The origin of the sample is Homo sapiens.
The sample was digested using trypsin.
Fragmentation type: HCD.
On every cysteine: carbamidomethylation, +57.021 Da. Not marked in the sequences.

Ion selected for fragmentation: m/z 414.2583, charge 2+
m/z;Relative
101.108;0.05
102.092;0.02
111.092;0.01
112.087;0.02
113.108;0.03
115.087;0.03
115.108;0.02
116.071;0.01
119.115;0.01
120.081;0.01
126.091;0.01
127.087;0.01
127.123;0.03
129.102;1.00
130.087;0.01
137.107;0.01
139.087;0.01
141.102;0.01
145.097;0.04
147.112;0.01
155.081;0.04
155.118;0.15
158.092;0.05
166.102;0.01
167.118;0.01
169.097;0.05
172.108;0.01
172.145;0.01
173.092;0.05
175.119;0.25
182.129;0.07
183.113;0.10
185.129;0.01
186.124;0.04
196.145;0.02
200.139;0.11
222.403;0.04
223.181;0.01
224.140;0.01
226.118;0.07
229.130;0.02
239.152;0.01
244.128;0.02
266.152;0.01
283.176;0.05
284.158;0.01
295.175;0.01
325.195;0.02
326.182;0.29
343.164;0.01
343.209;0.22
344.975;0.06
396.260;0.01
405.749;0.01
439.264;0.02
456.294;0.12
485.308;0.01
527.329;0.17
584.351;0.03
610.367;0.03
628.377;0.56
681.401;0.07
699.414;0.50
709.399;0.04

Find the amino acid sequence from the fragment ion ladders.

The precursor ion (m/z 414.2583, charge 2+) has a neutral mass of 826.502 Da.

y series from the C-terminal end, starting value H2O + H+ (19.018):
y1 175.119: +156.101 = R
y3 343.209: +168.090 = maybe A + P; order not shown
y4 456.294: +113.085 = L/I
y5 527.329: +71.035 = A
y6 628.377: +101.048 = T
y7 699.414: +71.037 = A
Difference between MH+ and the last y ion: 128.10 = K

b series, N-terminal end first, starting from the mass of a proton (1.007):
b2 200.139: +199.132 = maybe A + K; order not shown
b 485.308: +285.169 = a stretch of undetermined residues
MH+ minus water minus the last b ion: 324.19 = a stretch of undetermined residues

These steps get as far as KATAL{168.090}R, leaving the gaps open. Each L may be isoleucine.

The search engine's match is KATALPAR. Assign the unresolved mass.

PA accounts for the 168.090 gap (calc. 168.090).
Calculated mass 826.502 Da; observed 826.502 Da.

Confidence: very strong
Marked peaks:
ion	m/z
y1	175.12
y3	343.21
y4	456.29
y5	527.33
y6	628.38
y7	699.41
b2	200.14
b5	485.31
y1-17	158.09
y2-17	229.13
y3-17	326.18
y4-17	439.26
y6-18	610.37
y7-18	681.40
b2-18	182.13
b2-17	183.11
b3-18	283.18
b3-17	284.16
a1	101.11
a2	172.15
prec-17^2+	405.75
int. PA-28	141.10
int. AT-28	145.10
int. AT-18	155.08
int. PA	169.10
int. AT	173.09
int. AL	185.13
int. ATA-18	226.12
int. ATA	244.13
imm(R-17)	112.09